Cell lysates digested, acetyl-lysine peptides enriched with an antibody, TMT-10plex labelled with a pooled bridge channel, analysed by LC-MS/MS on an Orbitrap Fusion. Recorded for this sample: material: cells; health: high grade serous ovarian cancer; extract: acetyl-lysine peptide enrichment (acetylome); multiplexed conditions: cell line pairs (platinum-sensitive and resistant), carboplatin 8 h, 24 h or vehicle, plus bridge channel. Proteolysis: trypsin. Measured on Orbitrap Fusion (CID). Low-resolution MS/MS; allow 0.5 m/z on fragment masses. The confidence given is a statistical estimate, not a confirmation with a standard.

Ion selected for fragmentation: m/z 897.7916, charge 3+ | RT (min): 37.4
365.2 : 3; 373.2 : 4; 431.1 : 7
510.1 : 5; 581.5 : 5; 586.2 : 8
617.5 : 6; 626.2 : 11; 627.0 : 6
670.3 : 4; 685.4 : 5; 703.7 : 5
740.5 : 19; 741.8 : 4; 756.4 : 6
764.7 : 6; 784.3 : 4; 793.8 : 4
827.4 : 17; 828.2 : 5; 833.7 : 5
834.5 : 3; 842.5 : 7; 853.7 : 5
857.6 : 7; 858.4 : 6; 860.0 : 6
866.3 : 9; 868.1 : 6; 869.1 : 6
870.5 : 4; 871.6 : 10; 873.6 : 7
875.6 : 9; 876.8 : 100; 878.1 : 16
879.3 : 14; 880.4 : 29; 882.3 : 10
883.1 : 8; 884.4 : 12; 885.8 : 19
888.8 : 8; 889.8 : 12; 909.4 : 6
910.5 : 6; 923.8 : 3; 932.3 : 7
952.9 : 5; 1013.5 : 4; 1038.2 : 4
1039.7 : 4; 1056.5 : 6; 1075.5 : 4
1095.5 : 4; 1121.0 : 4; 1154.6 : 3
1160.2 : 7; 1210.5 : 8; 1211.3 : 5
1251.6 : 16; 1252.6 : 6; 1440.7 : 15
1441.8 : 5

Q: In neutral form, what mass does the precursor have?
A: With 1.00728 as the proton mass, (m/z − 1.00728) × 3 = 2690.353 Da.

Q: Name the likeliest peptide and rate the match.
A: [+229.1629]-GK[+42.0106]VEAAGPGGESEPTGSGGTLAHTPR
Conf.: 0.99
Alternative assignments: none close

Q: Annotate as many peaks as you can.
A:
y3: 373.2
y13^2: 626.2
b4: 685.4
b5: 756.4
b6 or y17^2: 827.4
b7-H2O: 866.3
b7: 884.4
y9: 909.4
b10: 1095.5
y12: 1154.6
b23^2: 1160.2
b24^2: 1210.5
y13: 1251.6
y13 isotope: 1252.6
b13: 1440.7
b13 isotope: 1441.8

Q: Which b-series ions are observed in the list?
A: b4, b5, b7, b10, b13, b23 and b24.